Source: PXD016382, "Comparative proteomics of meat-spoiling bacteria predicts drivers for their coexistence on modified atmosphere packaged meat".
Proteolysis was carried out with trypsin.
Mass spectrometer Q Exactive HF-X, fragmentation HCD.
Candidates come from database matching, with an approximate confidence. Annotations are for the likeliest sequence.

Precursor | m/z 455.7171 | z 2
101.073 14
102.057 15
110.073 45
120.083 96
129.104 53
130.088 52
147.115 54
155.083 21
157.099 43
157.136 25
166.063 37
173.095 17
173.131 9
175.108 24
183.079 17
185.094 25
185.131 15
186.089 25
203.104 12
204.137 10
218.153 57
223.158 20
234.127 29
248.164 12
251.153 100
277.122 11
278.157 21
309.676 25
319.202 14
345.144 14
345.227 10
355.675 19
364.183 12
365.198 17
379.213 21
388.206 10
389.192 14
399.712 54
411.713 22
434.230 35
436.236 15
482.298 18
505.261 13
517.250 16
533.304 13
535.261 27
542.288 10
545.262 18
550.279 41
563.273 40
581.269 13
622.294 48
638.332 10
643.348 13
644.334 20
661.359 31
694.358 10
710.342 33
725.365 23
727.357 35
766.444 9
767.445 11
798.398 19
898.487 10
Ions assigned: 147.115 is y1 +K, 248.164 is y2 +T, 319.202 is y3 +A, 434.230 is y4 +D, 563.273 is y5 +E, 710.342 is y6 +F, 355.675 is y6²⁺, 129.104 is y1-H2O, 130.088 is y1-NH3, 545.262 is y5-H2O, 183.079 is b2-H2O, 102.057 is a1, 173.095 is a2, 120.083 is imm(F)
Best hit: EAFEDATK
Assignment confidence: near certain, 99%
Alternative assignments: n/a
Mods: none; Formula: C39H59N9O16; Calculated monoisotopic mass: 909.4080 Da; Precursor error: +12.8 ppm; Intensity explained: 29%; Bond coverage: 6 of 7; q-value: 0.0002; From protein: ATP-dependent zinc metalloprotease FtsH (ftsH, A0A9Q3SWY9)